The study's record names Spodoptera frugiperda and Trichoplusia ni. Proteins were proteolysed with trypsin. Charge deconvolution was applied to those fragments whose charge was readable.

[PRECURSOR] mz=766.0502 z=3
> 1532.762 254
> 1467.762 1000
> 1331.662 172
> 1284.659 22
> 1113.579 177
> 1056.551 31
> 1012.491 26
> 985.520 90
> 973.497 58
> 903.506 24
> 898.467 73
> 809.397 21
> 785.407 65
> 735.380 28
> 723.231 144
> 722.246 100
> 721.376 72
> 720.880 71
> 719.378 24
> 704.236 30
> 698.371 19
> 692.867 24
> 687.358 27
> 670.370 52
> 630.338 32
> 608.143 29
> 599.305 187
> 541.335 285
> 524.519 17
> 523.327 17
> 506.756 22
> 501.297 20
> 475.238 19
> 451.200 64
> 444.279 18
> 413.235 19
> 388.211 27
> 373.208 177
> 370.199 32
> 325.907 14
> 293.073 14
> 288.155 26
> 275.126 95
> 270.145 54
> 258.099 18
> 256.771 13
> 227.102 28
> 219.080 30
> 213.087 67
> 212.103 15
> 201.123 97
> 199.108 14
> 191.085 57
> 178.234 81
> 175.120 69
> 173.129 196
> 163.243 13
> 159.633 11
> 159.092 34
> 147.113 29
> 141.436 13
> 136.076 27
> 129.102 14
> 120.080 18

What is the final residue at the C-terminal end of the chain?
K (lysine).

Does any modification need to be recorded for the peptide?
No, there is none to report.

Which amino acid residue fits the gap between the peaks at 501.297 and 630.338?
Subtraction gives 129.041, which matches the residue mass of glutamate (E) (129.043).

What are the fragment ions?
ion	m/z
y1 +K	147.113
y3 +PE	373.208
y5 +PE	599.305
y6 +V	698.371
y8 +FQ	973.497
y11 +PDV	1284.659
b2 +HH	275.126
b3 +I	388.211
b4 +I	501.297
b5 +E	630.338
b6 +G	687.358
b8 +PN	898.467
b9 +N	1012.491
b9++	506.756
y1-H2O	129.102
y7-NH3	809.397
b3-H2O	370.199
Imm-F	120.080

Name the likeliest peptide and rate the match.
{"HHIIEGPNNPDVFQVPEPEK": "99%"}

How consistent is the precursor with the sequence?
Theoretical m/z = 766.0501, thus error = +0.2 ppm.

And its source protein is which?
Period circadian protein (LOC113493972, A0A7E5VHQ1, Trichoplusia ni), residues 466 to 485; number of other genes with the same peptide: 1.

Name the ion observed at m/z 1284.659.
m/z 1284.659, ion y11, the last 11 residues (PDVFQVPEPEK), charge 1+.

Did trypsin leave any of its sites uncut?
Count: 0.